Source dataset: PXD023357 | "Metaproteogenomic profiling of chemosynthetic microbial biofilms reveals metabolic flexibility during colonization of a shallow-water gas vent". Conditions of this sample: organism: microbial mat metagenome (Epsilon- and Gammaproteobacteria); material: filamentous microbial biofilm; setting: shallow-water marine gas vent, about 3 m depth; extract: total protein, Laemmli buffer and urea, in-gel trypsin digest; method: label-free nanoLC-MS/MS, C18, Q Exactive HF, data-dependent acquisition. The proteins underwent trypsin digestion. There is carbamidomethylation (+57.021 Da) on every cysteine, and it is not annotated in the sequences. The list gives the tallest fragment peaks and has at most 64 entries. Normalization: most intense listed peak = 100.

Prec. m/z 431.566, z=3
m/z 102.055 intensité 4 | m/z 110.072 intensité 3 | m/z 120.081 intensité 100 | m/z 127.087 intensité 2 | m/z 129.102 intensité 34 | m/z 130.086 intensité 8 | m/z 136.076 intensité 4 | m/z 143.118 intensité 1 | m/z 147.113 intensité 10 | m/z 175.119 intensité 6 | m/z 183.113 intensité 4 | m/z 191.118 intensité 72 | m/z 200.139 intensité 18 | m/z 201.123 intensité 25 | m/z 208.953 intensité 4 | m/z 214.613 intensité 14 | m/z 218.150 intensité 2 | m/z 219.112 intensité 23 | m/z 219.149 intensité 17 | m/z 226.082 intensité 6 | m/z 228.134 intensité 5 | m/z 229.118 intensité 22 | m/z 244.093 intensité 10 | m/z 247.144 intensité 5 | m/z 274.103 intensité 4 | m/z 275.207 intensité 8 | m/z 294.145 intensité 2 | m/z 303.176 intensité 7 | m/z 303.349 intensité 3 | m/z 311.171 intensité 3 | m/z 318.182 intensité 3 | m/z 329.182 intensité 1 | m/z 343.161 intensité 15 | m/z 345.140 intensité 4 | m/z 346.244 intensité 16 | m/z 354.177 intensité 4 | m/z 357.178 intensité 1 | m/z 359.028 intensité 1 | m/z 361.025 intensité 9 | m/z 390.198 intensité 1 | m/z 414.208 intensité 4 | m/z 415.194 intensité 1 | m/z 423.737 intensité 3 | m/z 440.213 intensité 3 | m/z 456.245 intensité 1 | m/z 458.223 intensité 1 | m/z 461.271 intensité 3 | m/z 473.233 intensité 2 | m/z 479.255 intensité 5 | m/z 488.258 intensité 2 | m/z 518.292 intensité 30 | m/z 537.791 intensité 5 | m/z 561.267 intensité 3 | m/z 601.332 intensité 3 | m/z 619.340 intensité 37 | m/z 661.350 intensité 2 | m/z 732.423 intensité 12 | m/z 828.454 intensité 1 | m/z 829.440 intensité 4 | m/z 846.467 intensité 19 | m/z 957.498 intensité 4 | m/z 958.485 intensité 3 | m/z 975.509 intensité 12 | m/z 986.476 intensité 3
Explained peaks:
147.113: y(1) +K
275.207: y(2) +K
346.244: y(3) +A
461.271: y(4) +D
518.292: y(5) +G
619.340: y(6) +T
732.423: y(7) +L
846.467: y(8) +N
423.737: y(8)++
975.509: y(9) +E
488.258: y(9)++
537.791: y(10)++ +V
219.112: b(2) +AF
318.182: b(3) +V
561.267: b(5) +EN
129.102: y(1)-H2O
130.086: y(1)-NH3
601.332: y(6)-H2O
828.454: y(8)-H2O
829.440: y(8)-NH3
957.498: y(9)-H2O
958.485: y(9)-NH3
479.255: y(9)-H2O++
191.118: a(2)
200.139: int(AK)
201.123: int(VE-CO)
219.149: int(FV-CO)
226.082: int(EN-H2O)
228.134: int(NL)
229.118: int(VE)
244.093: int(EN)
247.144: int(FV)
274.103: int(TGD)
311.171: int(NLT-H2O)
329.182: int(NLT)
343.161: int(VEN)
345.140: int(TGDA)
357.178: int(ENL)
456.245: int(VENL)
458.223: int(ENLT)
102.055: immonium E
120.081: immonium F
Proposed sequence: AFVENLTGDAKK 99%
PTMs: none; Monoisotopic mass: 1291.6772 Da; Intensity explained: 87%; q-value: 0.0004